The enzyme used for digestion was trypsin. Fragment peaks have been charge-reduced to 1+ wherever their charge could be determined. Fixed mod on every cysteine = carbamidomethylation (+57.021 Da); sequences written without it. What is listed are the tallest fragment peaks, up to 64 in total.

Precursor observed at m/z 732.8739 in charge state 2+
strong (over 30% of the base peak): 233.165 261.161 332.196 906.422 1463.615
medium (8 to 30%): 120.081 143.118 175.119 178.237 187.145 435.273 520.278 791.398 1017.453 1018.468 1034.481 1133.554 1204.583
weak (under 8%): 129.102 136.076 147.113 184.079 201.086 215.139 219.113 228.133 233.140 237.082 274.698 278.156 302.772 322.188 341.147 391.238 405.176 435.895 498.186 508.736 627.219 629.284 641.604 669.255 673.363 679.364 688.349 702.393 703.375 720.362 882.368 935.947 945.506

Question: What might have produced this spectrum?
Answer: LFAVQN(deam)AAEELMK (99%)

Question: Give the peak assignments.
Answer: 120.081 -> imm. F; 129.102 -> y_1-H2O; 147.113 -> y_1; 201.086 -> AE internal; 219.113 -> FA internal; 228.133 -> VQ internal; 233.165 -> a_2; 261.161 -> b_2; 278.156 -> y_2; 332.196 -> b_3; 391.238 -> y_3; 508.736 -> y_9-H2O²⁺; 520.278 -> y_4; 720.362 -> y_6; 791.398 -> y_7; 906.422 -> y_8; 1017.453 -> y_9-NH3; 1034.481 -> y_9; 1133.554 -> y_10; 1204.583 -> y_11